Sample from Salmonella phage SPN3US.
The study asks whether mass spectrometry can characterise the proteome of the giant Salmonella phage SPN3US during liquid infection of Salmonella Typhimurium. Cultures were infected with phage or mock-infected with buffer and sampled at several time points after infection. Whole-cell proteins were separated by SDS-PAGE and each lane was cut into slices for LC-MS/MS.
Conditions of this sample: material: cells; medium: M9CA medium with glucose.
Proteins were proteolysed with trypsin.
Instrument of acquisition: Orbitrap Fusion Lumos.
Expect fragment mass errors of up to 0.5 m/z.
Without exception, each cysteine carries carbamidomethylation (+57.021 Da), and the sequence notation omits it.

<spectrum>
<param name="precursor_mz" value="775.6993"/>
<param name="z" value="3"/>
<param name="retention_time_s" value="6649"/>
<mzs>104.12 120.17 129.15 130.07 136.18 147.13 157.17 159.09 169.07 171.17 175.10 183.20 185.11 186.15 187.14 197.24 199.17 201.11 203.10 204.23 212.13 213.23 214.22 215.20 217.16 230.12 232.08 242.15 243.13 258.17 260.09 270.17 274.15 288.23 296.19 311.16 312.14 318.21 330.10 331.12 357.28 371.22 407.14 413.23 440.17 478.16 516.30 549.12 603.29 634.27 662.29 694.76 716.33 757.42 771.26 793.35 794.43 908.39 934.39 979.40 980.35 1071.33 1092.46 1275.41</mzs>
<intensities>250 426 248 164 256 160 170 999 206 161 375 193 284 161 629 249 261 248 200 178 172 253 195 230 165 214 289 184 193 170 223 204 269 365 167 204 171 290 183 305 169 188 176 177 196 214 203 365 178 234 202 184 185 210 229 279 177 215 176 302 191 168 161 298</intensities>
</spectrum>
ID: SVMAAFMQALGFTAQHDGWEK
Confidence: 99%
Chemical formula: C104H153N27O30S2; Matched intensity: 33%; Backbone bonds with an ion: 10 of 20; Neutral mass: 2324.076 Da; Order taken from the database: S1-V2, A4-A9, T13-Q15, G18-E20
Peak identities: 104.12 imm M | 120.17 imm F | 129.15 y(1)-H2O | 147.13 y(1) | 159.09 imm W | 169.07 b(2)-H2O | 187.14 b(2) | 258.17 y(2)-H2O | 260.09 y(4)++ | 318.21 b(3) | 371.22 b(4)-H2O | 407.14 y(10)+++ | 634.27 y(5) | 694.76 y(12)++ | 771.26 y(6) | 1071.33 y(9) | 1275.41 y(11)